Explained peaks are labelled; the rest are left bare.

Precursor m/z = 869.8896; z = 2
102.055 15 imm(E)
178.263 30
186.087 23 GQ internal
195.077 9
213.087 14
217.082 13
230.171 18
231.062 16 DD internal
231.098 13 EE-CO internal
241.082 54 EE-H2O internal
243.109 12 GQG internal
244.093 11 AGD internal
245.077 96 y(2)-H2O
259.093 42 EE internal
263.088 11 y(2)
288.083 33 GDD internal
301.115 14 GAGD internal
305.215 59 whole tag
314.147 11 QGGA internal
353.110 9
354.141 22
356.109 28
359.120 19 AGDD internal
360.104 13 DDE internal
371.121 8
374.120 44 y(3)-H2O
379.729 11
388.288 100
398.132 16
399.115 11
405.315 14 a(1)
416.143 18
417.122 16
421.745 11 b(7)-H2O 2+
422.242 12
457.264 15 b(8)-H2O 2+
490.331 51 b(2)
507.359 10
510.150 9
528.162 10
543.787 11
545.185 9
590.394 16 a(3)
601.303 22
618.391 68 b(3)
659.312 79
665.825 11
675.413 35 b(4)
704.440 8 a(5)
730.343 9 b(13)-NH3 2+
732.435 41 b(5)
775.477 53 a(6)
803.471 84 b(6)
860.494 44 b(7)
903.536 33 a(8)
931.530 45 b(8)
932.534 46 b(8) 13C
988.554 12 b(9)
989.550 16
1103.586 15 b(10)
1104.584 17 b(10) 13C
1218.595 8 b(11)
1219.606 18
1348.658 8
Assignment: K[TMTpro]GQGGAGAGDDEEED, high
Modified residues: a TMTpro tag on K1; Monoisotopic mass: 1737.7614 Da; Precursor error: +1.9 ppm; Share of listed intensity explained: 67%; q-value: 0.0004; From protein: Small ribosomal subunit protein uS4 (Rps9, Q6ZWN5); Location: 180-194; Taxon: Mus musculus; Residues whose order the peaks leave open: K1-G2, E14-D15

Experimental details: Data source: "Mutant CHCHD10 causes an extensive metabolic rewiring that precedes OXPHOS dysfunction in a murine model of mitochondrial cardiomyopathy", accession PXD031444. The sample analysed here came from Mus musculus. Sample conditions: material: heart. Protein digestion was performed with trypsin. Fragmentation: HCD; instrument: Orbitrap Fusion Lumos.